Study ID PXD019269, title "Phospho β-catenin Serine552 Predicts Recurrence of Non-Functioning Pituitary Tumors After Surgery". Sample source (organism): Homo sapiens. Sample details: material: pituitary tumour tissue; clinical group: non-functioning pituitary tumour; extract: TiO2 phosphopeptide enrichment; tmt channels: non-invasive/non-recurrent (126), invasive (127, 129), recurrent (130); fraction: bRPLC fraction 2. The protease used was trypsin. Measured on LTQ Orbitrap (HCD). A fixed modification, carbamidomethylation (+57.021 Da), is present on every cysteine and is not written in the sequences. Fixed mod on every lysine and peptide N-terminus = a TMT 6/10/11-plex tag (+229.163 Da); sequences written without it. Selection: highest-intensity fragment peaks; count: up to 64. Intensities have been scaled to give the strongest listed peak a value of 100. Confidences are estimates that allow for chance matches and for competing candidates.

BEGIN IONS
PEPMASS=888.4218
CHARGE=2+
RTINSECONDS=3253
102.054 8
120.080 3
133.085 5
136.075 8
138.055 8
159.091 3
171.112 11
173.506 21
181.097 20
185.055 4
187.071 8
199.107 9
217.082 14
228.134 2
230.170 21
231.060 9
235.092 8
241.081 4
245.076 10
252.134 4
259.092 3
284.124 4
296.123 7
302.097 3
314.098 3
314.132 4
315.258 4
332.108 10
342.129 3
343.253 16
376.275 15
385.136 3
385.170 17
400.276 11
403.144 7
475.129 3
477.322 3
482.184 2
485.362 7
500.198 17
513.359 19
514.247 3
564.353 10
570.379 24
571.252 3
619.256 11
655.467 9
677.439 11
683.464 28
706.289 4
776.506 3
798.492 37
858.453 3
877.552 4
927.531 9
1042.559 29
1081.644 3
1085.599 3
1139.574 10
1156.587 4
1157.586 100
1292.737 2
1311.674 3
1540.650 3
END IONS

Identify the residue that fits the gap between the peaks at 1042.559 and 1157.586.
Gap of 115.027 observed, consistent with residue mass 115.027 for aspartate (D).

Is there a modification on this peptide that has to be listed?
No.

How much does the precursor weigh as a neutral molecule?
Subtract 1.00728 from the m/z and multiply the result by 2: 1774.829 Da.

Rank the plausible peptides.
LGLGIDEDDPTADDT
Match confidence: very high, 99%

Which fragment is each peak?
y1-H2O 102.054; int. GL 171.112; int. PT-H2O 181.097; int. AD 187.071; int. PT 199.107; y2-H2O 217.082; int. GLG 228.134; intact tag 230.170; int. DD 231.060; y2 235.092; int. DE 245.076; int. DPT-H2O 296.123; int. ADD 302.097; int. DPT 314.132; a1 315.258; y3-H2O 332.108; b1 343.253; int. DPTA 385.170; b2 400.276; y4-H2O 403.144; int. DEDD 475.129; a3 485.362; int. PTADD 500.198; b3 513.359; b4 570.379; y6 619.256; a5 655.467; b5 683.464; b6 798.492; b7 927.531; b8 1042.559; b9-H2O 1139.574; b9 1157.586

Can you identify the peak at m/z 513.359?
The ion b3 accounts for m/z 513.359: the first 3 residues (LGL), charge 1+.

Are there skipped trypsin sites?
None were missed.

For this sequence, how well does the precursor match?
That is an error of -1.2 ppm, since the calculated m/z is 888.4229.